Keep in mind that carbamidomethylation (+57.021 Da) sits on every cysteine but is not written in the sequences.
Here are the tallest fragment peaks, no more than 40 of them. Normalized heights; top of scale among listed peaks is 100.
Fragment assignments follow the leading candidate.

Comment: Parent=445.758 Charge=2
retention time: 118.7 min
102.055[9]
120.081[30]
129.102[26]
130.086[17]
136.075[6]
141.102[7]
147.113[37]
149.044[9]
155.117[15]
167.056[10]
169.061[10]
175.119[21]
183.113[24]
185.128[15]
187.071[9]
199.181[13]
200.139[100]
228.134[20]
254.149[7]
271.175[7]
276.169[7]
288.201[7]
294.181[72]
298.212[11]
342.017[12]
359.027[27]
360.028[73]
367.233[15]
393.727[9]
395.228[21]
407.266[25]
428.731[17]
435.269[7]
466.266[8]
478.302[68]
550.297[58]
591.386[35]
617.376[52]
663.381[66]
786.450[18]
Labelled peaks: [(175.12, "y1"), (288.20, "y2"), (435.27, "y3"), (550.30, "y4"), (663.38, "y5"), (228.13, "b2"), (271.18, "y2-NH3"), (200.14, "a2"), (120.08, "imm(F)")]
Possible identities:
1. NLLDFLR (near certain)
Mods: none
Formula: C41H67N11O11
Share of listed intensity explained: 32%
Bond coverage: 5 of 6
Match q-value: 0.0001
Neutral mass: 889.501 Da

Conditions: Sample source (organism): Mus musculus. Recorded for this sample: genotype: wild type; material: spleen; extract: integral membrane fraction (carbonate-extracted); time: adult. The proteins had been digested by trypsin.